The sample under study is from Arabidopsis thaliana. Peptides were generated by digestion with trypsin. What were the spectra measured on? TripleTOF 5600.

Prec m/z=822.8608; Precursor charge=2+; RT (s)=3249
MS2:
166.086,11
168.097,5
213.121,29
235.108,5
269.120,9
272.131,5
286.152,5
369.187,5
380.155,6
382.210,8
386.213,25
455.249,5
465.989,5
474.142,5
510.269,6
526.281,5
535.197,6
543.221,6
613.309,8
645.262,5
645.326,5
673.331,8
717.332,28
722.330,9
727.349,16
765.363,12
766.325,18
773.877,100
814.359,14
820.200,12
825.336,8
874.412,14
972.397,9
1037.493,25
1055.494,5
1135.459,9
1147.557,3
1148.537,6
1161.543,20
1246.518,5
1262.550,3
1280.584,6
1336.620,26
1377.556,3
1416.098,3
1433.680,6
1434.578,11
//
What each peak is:
y3 +PNR	386.213
y7	825.336
y8 +F	972.397
y9 +Y	1135.459
y11 +NQ	1377.556
y12 +G	1434.578
y13 2+ +P	766.325
b4	382.210
b5 +Q	510.269
b6 +Y	673.331
y2-NH3	272.131
y3-NH3	369.187
y4-H2O	535.197
y5-H3PO4	526.281
y6-H3PO4	613.309
y7-H3PO4	727.349
y8-H3PO4	874.412
y9-H3PO4	1037.493
y12-H3PO4	1336.620
y13-H3PO4	1433.680
y13-H3PO4 2+	717.332
b11-H3PO4	1161.543
parent-H3PO4 2+	773.877
parent-NH3 2+	814.359
First choice: IPGNQYFNSAS(ph)PNR - fairly high
Precursor mass error: -1.4 ppm
Share of listed intensity explained: 70%
Measured neutral mass: 1643.707 Da
Stretches of unproven order: N8-S11, P12-R14